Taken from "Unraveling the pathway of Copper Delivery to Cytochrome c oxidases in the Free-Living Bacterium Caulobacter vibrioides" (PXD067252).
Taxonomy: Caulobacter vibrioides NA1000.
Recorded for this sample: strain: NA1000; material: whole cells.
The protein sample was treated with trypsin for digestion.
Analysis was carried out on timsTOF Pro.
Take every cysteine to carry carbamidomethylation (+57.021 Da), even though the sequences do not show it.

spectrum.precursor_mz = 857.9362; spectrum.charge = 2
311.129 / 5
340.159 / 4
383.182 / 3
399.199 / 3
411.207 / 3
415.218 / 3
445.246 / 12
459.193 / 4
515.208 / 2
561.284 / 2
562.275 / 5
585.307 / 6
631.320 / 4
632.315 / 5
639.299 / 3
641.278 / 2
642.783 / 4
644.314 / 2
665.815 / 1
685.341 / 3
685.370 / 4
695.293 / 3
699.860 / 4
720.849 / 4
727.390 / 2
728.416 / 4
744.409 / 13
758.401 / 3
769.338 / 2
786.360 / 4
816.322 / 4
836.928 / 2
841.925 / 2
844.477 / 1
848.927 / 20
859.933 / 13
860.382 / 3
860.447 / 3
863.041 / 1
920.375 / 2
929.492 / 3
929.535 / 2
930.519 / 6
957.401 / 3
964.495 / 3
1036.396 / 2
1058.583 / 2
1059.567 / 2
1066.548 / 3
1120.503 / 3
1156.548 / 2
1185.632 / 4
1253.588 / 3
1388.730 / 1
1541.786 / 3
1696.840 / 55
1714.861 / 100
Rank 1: QAQAMQQKLQDAQAR - very likely
PTMs: none | Theoretical neutral mass: 1713.8581 Da | Mass error: -0.1 ppm | Matched intensity: 44% | Bonds covered: 5 of 14 | Neutral mass: 1713.858 Da
Fragment annotation: y4 445.25 | y10 1185.63 | y13²⁺ 758.40 | b4 399.20 | b7 786.36 | y12-H2O²⁺ 685.34 | b3-NH3 311.13 | b6-NH3 641.28 | b7-NH3 769.34 | b11-NH3 1253.59 | parent-H2O²⁺ 848.93 | parent 1714.86